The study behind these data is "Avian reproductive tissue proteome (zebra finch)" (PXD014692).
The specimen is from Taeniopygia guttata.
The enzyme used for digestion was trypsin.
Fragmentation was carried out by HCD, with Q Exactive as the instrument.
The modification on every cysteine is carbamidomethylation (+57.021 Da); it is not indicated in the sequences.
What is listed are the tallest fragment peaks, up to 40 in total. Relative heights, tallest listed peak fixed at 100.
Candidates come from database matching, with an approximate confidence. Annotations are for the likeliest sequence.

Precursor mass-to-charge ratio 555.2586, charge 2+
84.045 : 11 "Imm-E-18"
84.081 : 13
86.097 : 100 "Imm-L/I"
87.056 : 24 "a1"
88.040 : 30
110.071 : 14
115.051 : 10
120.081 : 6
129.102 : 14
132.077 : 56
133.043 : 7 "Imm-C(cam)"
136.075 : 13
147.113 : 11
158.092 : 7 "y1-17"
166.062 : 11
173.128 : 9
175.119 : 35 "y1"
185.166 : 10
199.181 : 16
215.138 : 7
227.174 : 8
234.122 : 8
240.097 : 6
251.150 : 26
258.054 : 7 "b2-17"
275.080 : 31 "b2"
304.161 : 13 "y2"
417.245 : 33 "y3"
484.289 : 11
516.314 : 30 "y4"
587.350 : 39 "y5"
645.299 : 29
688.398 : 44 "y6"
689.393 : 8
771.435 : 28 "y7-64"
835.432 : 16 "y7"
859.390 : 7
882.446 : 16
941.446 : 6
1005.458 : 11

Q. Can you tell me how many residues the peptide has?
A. Length: 9 residues.

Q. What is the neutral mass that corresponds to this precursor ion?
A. The expression (m/z − 1.00728) × 2 evaluates to 1108.503 Da.

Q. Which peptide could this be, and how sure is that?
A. {"NCM[Oxidation]TAVLER": "very strong, 99%"}

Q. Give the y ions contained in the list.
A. y1, y2, y3, y4, y5, y6 and y7.

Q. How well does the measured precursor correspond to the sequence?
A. The calculated m/z comes out at 555.2575, for an error of +1.9 ppm.

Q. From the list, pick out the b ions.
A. b2.

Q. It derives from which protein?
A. Receptor expression-enhancing protein (REEP5, H0YRZ7), residues 17 to 25 (shared; other genes: 1).